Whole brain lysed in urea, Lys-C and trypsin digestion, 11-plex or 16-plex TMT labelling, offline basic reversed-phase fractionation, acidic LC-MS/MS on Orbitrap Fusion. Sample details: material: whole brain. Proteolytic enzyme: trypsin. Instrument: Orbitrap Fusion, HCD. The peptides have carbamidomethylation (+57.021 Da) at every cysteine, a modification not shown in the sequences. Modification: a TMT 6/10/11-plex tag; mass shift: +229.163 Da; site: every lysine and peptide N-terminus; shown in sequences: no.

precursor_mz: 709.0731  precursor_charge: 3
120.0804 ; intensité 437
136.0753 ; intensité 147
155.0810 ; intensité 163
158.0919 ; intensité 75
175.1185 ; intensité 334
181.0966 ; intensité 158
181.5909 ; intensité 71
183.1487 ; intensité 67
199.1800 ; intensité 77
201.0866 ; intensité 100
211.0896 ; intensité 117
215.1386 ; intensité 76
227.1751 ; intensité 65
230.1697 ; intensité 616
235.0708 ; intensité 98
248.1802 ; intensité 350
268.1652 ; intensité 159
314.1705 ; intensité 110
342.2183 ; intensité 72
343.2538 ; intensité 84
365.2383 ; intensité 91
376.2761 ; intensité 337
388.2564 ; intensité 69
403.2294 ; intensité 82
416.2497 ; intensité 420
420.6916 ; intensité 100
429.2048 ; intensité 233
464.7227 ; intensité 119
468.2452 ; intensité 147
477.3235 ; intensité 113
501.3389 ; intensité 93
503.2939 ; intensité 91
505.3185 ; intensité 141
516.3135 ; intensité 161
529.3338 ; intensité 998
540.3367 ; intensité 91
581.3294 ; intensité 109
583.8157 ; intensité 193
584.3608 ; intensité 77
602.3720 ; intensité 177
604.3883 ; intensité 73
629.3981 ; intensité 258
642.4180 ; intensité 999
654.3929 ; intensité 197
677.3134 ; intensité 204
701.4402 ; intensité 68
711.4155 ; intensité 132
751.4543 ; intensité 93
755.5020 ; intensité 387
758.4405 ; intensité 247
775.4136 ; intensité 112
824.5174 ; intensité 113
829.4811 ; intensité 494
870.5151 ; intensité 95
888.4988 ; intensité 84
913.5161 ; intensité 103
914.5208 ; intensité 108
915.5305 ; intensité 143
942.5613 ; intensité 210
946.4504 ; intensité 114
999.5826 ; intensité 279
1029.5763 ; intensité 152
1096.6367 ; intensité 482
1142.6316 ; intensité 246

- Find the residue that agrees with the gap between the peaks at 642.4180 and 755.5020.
  The peaks are 113.0840 apart, matching leucine or isoleucine (L/I) with residue mass 113.0841.

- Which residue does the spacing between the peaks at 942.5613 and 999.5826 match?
  The match is glycine (G): gap 57.0213, residue mass 57.0215.

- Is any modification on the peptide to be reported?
  No, none.

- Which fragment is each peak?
  y1 +R	175.1185
y3 +VE	403.2294
y4 +I	516.3135
y5 +I	629.3981
y6 +E	758.4405
y7 +A	829.4811
y8 +L	942.5613
y9 +G	999.5826
y10 +P	1096.6367
b1 +W	416.2497
b2 +L	529.3338
b3 +L	642.4180
b4 +L	755.5020
b5 +C	915.5305
b6 +N	1029.5763
y1-NH3	158.0919
a1	388.2564
a2	501.3389
int. PG	155.0810
int. LL-CO	199.1800
int. AE	201.0866
int. LL	227.1751
int. PGL	268.1652
int. LAE	314.1705
int. PGLAE	468.2452
int. PGLAEI	581.3294
tag ion	230.1697

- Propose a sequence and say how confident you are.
  WLLLCNPGLAEIIVER
Conf.: 0.99

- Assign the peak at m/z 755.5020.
  m/z 755.5020 represents b4, namely the first 4 residues (WLLL), charge 1+.

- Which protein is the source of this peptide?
  Glycogen phosphorylase, brain form (Pygb, P53534), residues 492 to 507.